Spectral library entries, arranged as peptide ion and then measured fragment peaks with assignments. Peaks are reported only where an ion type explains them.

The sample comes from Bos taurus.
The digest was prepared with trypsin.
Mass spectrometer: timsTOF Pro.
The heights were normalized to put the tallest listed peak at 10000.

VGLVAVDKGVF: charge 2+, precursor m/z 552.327
<peaks>
- (1004.578,621) y10
- (938.568,1903) b10
- (839.493,1560) b9
- (834.468,4229) y8
- (821.490,268) b9-18
- (782.484,307) b8
- (735.404,10000) y7
- (717.395,425) y7-18
- (664.369,2795) y6
- (565.299,2771) y5
- (450.271,546) y4
- (440.285,1004) b5
- (417.736,324) y8^2+
- (400.217,294) int(VDKG)
- (341.217,657) int(GLVA)
- (270.181,886) b3
</peaks>
How sure: 99%

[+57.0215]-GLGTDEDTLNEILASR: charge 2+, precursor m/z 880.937
<peaks>
- (1202.511,637) b11
- (1131.596,1619) y10
- (1073.465,680) b10
- (1016.580,2398) y9
- (915.521,1435) y8
- (872.431,10000) p-17^2+
- (871.935,8166) p-18^2+
- (823.921,1526) y15^2+
- (802.444,3029) y7
- (767.875,4234) y14^2+ iso1
- (767.372,2953) y14^2+
- (758.855,663) y14-17^2+
- (745.299,713) b7
- (688.400,2382) y6
- (630.273,1945) b6
- (559.356,2692) y5
- (501.229,3413) b5
- (446.274,5954) y4
- (386.205,763) b4
- (333.188,4822) y3
- (285.160,1133) b3
- (262.155,671) y2
- (228.135,646) b2
</peaks>
How sure: 90%